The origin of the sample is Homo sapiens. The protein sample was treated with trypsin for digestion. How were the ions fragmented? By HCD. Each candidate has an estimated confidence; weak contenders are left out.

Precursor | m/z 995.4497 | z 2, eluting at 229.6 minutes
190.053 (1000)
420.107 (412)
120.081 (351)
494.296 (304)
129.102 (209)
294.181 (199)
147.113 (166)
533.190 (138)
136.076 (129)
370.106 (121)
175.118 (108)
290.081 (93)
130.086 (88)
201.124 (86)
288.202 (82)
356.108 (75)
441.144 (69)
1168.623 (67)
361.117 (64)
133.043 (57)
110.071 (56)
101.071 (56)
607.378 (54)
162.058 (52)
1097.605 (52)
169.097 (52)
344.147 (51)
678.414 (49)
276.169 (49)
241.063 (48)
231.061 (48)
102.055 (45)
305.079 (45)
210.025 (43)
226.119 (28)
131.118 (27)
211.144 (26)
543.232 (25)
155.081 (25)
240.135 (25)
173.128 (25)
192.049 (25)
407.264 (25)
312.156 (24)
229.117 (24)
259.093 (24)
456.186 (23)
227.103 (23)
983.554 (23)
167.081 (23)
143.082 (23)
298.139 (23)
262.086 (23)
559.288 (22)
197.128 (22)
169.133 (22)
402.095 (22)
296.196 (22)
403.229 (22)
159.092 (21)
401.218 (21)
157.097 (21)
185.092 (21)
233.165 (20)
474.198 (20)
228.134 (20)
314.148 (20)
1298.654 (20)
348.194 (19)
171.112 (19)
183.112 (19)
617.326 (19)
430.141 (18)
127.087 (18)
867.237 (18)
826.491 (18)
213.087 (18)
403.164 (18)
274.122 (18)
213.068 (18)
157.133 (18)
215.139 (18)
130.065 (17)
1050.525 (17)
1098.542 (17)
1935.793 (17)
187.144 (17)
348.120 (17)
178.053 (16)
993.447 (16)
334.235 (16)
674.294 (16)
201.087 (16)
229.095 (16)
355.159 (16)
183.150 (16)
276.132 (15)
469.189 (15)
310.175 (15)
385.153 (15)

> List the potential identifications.
(ac)-M(ox)DDLC(cam)EANGTFAISLFK, 99%

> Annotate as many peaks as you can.
147.11 y1
294.18 y2
407.26 y3
494.30 y4
607.38 y5
678.41 y6
983.55 y9
1097.61 y10
1168.62 y11
190.05 b1
305.08 b2
420.11 b3
533.19 b4
129.10 y1-H2O
130.09 y1-NH3
276.17 y2-H2O
356.11 b3-CH4SO
402.10 b3-H2O
469.19 b4-CH4SO
162.06 a1
173.13 internal IS-CO
183.11 internal IS-H2O
201.09 internal EA
201.12 internal IS
229.12 internal DL
231.06 internal DD
262.09 internal C(cam)E-CO
274.12 internal LC(cam)
290.08 internal C(cam)E
344.15 internal DDL
348.19 internal SLF
361.12 internal C(cam)EA
385.15 internal LC(cam)E-H2O
403.16 internal LC(cam)E
474.20 internal LC(cam)EA
102.06 Imm-E
120.08 Imm-F
133.04 Imm-C(cam)

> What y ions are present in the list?
y1, y2, y3, y4, y5, y6, y9, y10 and y11.

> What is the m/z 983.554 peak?
The ion at m/z 983.554 is y9, corresponding to the last 9 residues (GTFAISLFK), charge 1+.

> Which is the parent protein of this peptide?
Serpin B8 (SERPINB8, P50452), residues 1 to 17.

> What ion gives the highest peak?
That peak, m/z 190.053, is b1: the first residue (M), charge 1+.